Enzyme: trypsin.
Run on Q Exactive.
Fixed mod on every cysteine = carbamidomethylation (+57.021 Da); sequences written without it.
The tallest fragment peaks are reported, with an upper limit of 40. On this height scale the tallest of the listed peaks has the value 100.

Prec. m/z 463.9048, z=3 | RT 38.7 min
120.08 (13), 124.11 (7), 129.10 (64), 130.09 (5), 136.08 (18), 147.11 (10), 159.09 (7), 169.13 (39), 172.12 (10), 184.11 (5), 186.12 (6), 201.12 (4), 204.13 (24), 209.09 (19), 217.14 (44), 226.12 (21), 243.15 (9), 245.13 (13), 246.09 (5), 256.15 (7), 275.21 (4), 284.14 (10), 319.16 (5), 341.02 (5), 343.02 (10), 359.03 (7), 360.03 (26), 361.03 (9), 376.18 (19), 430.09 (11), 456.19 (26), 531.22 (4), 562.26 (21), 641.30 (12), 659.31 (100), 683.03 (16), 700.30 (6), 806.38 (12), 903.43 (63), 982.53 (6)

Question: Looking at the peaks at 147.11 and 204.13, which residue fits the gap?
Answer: Observed difference: 57.02. Matching residue: glycine (G). Residue mass: 57.02.

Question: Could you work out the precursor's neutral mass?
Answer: 1388.693 Da = 3 × (m/z − 1.00728).

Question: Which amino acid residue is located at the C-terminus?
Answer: That is lysine (K).

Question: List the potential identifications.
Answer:
- IMNKPFPWGDGK - confident

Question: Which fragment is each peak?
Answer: 120.08 immonium F, 129.10 y1-H2O, 130.09 y1-NH3, 147.11 y1, 159.09 immonium W, 186.12 y2-H2O, 204.13 y2, 217.14 a2, 243.15 NK internal, 245.13 b2, 246.09 MN internal, 256.15 PW-CO internal, 284.14 PW internal, 319.16 y3, 376.18 y4, 456.19 PWGD internal, 562.26 y5, 641.30 y6-H2O, 659.31 y6, 806.38 y7, 903.43 y8

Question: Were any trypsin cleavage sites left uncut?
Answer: None.